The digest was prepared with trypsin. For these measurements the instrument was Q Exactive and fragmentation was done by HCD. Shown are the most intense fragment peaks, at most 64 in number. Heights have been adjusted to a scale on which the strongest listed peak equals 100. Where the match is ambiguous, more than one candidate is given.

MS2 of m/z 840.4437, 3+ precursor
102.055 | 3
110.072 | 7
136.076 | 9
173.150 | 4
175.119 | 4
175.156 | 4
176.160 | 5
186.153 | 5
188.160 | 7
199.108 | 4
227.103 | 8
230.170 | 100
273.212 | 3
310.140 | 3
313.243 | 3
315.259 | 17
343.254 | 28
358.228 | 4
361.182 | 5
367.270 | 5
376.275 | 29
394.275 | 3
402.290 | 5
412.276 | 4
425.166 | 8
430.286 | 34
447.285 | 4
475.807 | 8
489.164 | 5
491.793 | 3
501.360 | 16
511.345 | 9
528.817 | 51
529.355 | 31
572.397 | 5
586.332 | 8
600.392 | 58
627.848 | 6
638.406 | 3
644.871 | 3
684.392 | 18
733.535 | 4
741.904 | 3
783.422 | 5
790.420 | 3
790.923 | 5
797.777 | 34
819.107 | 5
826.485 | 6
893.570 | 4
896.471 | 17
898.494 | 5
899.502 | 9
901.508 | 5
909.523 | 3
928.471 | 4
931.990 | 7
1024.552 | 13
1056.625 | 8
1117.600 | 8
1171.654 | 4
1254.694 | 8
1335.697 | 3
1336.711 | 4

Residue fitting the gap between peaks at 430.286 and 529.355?
They sit 99.069 apart, and that matches valine (V) (residue mass 99.068).

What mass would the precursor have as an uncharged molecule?
2518.309 Da = 3 × (m/z − 1.00728).

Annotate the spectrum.
y1 376.275 | y2 733.535 | y2++ 367.270 | y3 893.570 | y3++ 447.285 | y4 1056.625 | y4++ 528.817 | y5 1171.654 | y5++ 586.332 | b1 343.254 | b2 430.286 | b3 529.355 | b4 600.392 | b6 826.485 | y6-CH4SO 1254.694 | b2-H2O 412.276 | b3-H2O 511.345 | b7-CH4SO 909.523 | b8-CH4SO 1024.552 | a1 315.259 | a2 402.290 | a3 501.360 | a4 572.397 | prec-CH4SO+++ 819.107 | int. PE-CO 199.108 | int. PE 227.103 | int. PEM[Oxidation]D 489.164 | E immonium 102.055 | Y immonium 136.076 | cleaved tag 230.170

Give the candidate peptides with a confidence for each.
1) [TMT6plex]-LSVAPEM[Oxidation]DIM[Oxidation]DYC[Carbamidomethyl]K[TMT6plex]K[TMT6plex], probability 99%

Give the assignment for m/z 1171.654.
Peak at m/z 1171.654, assigned y5: the last 5 residues (DYCKK), charge 1+.

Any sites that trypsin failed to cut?
1 altogether: after K14.

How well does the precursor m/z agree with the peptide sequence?
Taking 840.4436 as the calculated m/z, the error equals +0.1 ppm.

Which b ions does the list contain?
b1, b2, b3, b4 and b6.